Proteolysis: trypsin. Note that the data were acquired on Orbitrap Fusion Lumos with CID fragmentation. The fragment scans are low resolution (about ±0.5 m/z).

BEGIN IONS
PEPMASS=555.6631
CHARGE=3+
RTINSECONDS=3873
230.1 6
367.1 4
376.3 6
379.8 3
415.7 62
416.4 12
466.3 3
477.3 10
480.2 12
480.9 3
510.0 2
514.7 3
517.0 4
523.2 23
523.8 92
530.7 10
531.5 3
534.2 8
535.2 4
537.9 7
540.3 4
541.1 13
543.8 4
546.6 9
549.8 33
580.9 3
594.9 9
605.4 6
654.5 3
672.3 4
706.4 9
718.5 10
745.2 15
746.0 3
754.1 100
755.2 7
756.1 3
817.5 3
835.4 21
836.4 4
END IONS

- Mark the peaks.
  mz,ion
376.3,y1 +K[+229.1629]
477.3,y2 +T
605.4,y3 +Q
706.4,y4 +T
835.4,y5 +E
415.7,b3 2+ +[+229.1629]-K[+229.1629]QD
480.2,b4 2+ +E
594.9,b6 2+ +TQ
817.5,y5-H2O
530.7,b5 2+ or y7-H2O 2+
549.8,prec-H2O 3+
836.4,y5 isotope

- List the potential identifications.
  [+229.1629]-K[+229.1629]QDETQTK[+229.1629] (near certain, 99%)

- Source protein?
  Catenin alpha-1 (Ctnna1, Q5U302), residues 890 to 897.

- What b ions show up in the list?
  b3, b4 and b6.